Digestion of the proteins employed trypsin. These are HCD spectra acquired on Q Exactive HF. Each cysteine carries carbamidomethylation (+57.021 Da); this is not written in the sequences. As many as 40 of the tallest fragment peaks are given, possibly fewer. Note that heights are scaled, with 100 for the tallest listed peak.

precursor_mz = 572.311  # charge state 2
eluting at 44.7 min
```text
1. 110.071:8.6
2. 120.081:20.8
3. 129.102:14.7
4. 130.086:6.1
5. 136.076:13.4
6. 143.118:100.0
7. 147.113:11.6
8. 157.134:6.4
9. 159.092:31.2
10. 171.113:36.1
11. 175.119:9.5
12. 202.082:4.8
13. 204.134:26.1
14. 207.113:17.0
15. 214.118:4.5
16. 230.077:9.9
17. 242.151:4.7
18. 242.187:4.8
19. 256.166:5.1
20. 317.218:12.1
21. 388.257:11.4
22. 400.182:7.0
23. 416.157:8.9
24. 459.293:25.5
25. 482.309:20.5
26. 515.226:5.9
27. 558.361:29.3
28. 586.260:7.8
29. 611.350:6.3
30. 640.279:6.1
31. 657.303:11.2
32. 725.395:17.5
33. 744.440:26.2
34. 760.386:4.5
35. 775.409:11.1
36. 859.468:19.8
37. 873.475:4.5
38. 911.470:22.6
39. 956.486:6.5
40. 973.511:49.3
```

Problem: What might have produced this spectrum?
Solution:
#1 AVNDWVAAIGK [99%]

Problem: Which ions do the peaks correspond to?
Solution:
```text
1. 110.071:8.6 [?]
2. 120.081:20.8 [?]
3. 129.102:14.7 [y(1)-H2O]
4. 130.086:6.1 [y(1)-NH3]
5. 136.076:13.4 [?]
6. 143.118:100.0 [a(2)]
7. 147.113:11.6 [y(1)]
8. 157.134:6.4 [?]
9. 159.092:31.2 [Imm-W]
10. 171.113:36.1 [b(2)]
11. 175.119:9.5 [?]
12. 202.082:4.8 [int(ND-CO)]
13. 204.134:26.1 [y(2)]
14. 207.113:17.0 [?]
15. 214.118:4.5 [int(VN)]
16. 230.077:9.9 [int(ND)]
17. 242.151:4.7 [int(VAA)]
18. 242.187:4.8 [?]
19. 256.166:5.1 [int(AAI)]
20. 317.218:12.1 [y(3)]
21. 388.257:11.4 [y(4)]
22. 400.182:7.0 [b(4)]
23. 416.157:8.9 [int(NDW)]
24. 459.293:25.5 [y(5)]
25. 482.309:20.5 [?]
26. 515.226:5.9 [int(VNDW)]
27. 558.361:29.3 [y(6)]
28. 586.260:7.8 [b(5)]
29. 611.350:6.3 [?]
30. 640.279:6.1 [?]
31. 657.303:11.2 [?]
32. 725.395:17.5 [?]
33. 744.440:26.2 [y(7)]
34. 760.386:4.5 [?]
35. 775.409:11.1 [?]
36. 859.468:19.8 [y(8)]
37. 873.475:4.5 [?]
38. 911.470:22.6 [?]
39. 956.486:6.5 [y(9)-NH3]
40. 973.511:49.3 [y(9)]
```

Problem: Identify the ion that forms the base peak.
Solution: The ion observed at m/z 143.118 is a(2). It represents the first 2 residues (AV), charge 1+, minus CO.

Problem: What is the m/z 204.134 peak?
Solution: The signal at m/z 204.134 is annotated y(2): the last 2 residues (GK), charge 1+.

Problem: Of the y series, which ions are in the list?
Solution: y1, y2, y3, y4, y5, y6, y7, y8 and y9.